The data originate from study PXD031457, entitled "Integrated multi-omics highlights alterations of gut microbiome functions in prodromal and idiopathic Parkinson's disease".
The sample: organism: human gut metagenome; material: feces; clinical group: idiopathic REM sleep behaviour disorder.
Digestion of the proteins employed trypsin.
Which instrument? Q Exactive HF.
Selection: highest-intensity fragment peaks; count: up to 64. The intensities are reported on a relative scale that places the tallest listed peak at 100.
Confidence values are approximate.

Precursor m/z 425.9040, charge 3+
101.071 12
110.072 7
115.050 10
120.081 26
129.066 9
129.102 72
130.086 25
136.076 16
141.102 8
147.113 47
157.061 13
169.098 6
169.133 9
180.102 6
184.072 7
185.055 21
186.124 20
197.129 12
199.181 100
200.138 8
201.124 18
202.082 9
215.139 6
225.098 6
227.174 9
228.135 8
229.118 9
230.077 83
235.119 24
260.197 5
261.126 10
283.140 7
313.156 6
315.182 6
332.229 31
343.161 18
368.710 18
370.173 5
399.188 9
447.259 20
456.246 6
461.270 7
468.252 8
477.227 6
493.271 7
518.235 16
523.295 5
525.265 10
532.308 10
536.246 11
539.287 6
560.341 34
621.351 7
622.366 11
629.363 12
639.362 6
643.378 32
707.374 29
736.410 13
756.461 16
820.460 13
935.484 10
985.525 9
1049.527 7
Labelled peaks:
147.113  y1+
332.229  y3+
447.259  y4+
560.341  y5+
707.374  y6+
820.460  y7+
935.484  y8+
468.252  y8++
1049.527  y9+
525.265  y9++
227.174  b2+
456.246  b4+
129.102  y1-H2O+
130.086  y1-NH3+
643.378  y6-CH4SO+
756.461  y7-CH4SO+
985.525  y9-CH4SO+
493.271  y9-CH4SO++
199.181  a2+
343.161  int(INN[Deamidated])
Peptide call: LINN[Deamidated]IM[Oxidation]LDGKK
P(correct): 0.65
Lower-ranked matches: LINN[Deamidated]IM[Oxidation]IDGKK 0.30